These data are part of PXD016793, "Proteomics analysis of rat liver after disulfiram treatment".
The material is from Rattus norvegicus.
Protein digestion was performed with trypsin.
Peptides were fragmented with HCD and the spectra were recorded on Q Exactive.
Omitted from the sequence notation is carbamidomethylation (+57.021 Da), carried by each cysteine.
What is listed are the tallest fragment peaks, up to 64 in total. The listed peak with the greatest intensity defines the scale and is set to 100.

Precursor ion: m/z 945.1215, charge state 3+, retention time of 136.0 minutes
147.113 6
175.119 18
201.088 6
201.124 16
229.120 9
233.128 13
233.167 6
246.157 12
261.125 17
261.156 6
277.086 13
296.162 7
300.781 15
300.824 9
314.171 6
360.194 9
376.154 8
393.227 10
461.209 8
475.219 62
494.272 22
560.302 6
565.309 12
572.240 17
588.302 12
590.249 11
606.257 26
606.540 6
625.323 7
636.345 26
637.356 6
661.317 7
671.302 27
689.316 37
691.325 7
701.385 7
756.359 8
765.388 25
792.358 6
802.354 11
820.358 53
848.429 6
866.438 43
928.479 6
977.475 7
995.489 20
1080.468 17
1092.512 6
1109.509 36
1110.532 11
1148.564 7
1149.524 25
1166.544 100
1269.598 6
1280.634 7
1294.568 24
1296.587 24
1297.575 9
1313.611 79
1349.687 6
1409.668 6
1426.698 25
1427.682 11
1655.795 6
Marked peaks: 175.119 (y1 +R) | 246.157 (y2 +A) | 393.227 (y3 +F) | 494.272 (y4 +T) | 565.309 (y5 +A) | 636.345 (y6 +A) | 765.388 (y7 +E) | 866.438 (y8 +T) | 995.489 (y9 +E) | 1166.544 (y11 +GN) | 1313.611 (y12 +F) | 1426.698 (y13 +L) | 201.088 (b2 +EA) | 314.171 (b3 +L) | 461.209 (b4 +M(ox)) | 590.249 (b5 +E) | 689.316 (b6 +V) | 820.358 (b7 +M) | 1080.468 (b9 +PY) | 1294.568 (b11 +VD) | 848.429 (y8-H2O) | 977.475 (y9-H2O) | 1149.524 (y11-NH3) | 1296.587 (y12-NH3) | 1409.668 (y13-NH3) | 296.162 (b3-H2O) | 572.240 (b5-H2O) | 625.323 (b6-CH4SO) | 671.302 (b6-H2O) | 756.359 (b7-CH4SO) | 802.354 (b7-H2O) | 792.358 (a7) | 201.124 (internal EV-CO) | 229.120 (internal EV) | 261.125 (internal LM(ox)) | 277.086 (internal M(ox)E) | 360.194 (internal PYV) | 376.154 (internal M(ox)EV) | 475.219 (internal PYVD) | 588.302 (internal PYVDI) | 701.385 (internal PYVDIL)
Potential peptides:
  EALM(ox)EVMPYVDILFGNETEAATFAR (confidence 0.99)
Modifications: oxidation on M4 | Elemental formula: C126H193N29O41S2 | Calculated monoisotopic mass: 2832.3350 Da | Error: +2.7 ppm | Intensity explained: 79% | Bond coverage: 20 of 24 | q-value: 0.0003